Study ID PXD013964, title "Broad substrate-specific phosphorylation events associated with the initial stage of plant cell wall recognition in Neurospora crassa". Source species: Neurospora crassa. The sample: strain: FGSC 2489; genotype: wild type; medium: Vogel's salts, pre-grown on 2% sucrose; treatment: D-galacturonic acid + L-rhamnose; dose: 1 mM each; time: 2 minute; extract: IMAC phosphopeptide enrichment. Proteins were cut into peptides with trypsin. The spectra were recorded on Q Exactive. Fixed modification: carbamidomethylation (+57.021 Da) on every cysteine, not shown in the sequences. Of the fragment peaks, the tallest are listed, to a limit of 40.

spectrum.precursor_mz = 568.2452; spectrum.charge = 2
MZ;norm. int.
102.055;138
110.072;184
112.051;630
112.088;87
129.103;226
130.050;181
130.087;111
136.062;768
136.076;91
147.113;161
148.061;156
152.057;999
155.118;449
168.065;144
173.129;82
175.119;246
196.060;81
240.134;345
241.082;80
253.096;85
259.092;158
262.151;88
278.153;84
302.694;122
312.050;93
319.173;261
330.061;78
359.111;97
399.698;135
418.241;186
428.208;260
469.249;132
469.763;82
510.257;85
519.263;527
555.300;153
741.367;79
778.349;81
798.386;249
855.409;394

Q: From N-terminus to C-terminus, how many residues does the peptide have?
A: The peptide is 11 residues long.

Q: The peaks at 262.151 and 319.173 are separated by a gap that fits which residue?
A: The gap is 57.022, which matches glycine (G), residue mass 57.021.

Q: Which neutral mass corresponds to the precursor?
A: Evaluating 2 × (m/z − 1.00728) gives 1134.476 Da.

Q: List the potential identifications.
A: S(ph)IGGGEHVGSR, 90%

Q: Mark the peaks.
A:
y1+ 175.119
y2+ 262.151
y3+ 319.173
y4+ 418.241
y5+ 555.300
y5++ 278.153
y7+ 741.367
y8+ 798.386
y8++ 399.698
y9+ 855.409
y9++ 428.208
b3-H3PO4+ 240.134
a2+ 253.096
prec-H3PO4++ 519.263
E immonium 102.055
H immonium 110.072
R-NH3 immonium 112.088

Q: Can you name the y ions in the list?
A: y1, y2, y3, y4, y5, y7, y8 and y9.

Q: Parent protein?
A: TeaA receptor TeaR (NCU03667, Q1K815), residues 170 to 180.

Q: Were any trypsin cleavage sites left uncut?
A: Count: 0.